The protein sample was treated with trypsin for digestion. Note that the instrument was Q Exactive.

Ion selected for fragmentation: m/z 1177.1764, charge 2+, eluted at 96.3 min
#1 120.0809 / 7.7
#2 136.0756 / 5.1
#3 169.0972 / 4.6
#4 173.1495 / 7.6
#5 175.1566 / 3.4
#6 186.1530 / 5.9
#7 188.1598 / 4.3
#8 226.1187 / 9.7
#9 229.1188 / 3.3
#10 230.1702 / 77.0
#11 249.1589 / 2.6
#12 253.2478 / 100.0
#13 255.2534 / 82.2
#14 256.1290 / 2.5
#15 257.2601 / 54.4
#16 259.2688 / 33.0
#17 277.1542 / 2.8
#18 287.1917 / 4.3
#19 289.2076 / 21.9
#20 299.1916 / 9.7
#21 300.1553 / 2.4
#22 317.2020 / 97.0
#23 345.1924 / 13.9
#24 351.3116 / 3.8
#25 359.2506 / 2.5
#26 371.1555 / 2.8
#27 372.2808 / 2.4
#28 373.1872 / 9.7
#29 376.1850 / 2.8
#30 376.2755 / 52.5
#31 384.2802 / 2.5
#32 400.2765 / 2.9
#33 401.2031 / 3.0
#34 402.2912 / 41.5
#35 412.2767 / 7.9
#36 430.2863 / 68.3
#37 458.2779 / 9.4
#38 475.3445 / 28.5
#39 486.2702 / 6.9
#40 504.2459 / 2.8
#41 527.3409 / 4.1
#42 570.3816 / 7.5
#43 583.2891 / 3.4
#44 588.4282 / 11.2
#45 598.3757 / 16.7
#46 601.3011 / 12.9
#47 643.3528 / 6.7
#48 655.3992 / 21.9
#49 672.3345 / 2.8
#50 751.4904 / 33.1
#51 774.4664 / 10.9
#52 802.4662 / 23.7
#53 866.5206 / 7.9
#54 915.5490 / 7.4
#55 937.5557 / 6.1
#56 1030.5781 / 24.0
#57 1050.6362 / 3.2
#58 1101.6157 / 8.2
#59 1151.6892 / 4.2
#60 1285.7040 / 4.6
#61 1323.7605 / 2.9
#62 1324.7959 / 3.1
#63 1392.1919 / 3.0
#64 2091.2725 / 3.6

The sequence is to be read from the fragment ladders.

Precursor m/z 1177.1764 at 2+ works out to 2352.338 Da neutral mass.

y ladder from the C-terminus, baseline water + proton = 19.018:
y1 376.2755: +357.2577 = K(+229.16)
y2 475.3445: +99.0690 = V
y3 588.4282: +113.0837 = L/I
y4 751.4904: +163.0622 = Y
y5 866.5206: +115.0302 = D
y6 937.5557: +71.0351 = A
y7 1050.6362: +113.0805 = L/I
y8 1151.6892: +101.0530 = T
y10 1323.7605: +172.0713 = tentatively A + T, order unknown
Last y -> MH+ (whole peptide): 1029.59 = a stretch that the mass alone does not identify

Here is the b series, read from the N-terminus and starting from a proton (1.007):
b1 317.2020: +316.1947 = S with the terminal +229.16
b2 430.2863: +113.0843 = L/I
b3 527.3409: +97.0546 = P
b4 598.3757: +71.0348 = A
b5 655.3992: +57.0235 = G
b6 802.4662: +147.0670 = F
b7 915.5490: +113.0828 = L/I
b8 1030.5781: +115.0291 = D
b9 1101.6157: +71.0376 = A

Joining the ladders at b 1101.6157 and y 1151.6892: 101.05 = T

With a calculated mass of 2352.335 Da, (tmt)-SLPAGFLDATTLADYLVK(tmt) is the matched peptide. Note that the steps do not separate L from I.

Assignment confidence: 0.99
Interpreted peaks:
* 120.0809 = imm(F)
* 136.0756 = imm(Y)
* 169.0972 = int PA
* 226.1187 = int PAG
* 229.1188 = int LD
* 230.1702 = cleaved tag
* 249.1589 = int YL-CO
* 277.1542 = int YL
* 289.2076 = a1
* 300.1553 = int LDA
* 317.2020 = b1
* 359.2506 = y1-NH3
* 373.1872 = int PAGF
* 376.1850 = int FLD
* 376.2755 = y1
* 401.2031 = int LDAT
* 402.2912 = a2
* 412.2767 = b2-H2O
* 430.2863 = b2
* 475.3445 = y2
* 486.2702 = int PAGFL
* 527.3409 = b3
* 570.3816 = a4
* 588.4282 = y3
* 598.3757 = b4
* 601.3011 = int PAGFLD
* 655.3992 = b5
* 751.4904 = y4
* 774.4664 = a6
* 802.4662 = b6
* 866.5206 = y5
* 915.5490 = b7
* 937.5557 = y6
* 1030.5781 = b8
* 1050.6362 = y7
* 1101.6157 = b9
* 1151.6892 = y8
* 1285.7040 = b11-H2O
* 1323.7605 = y10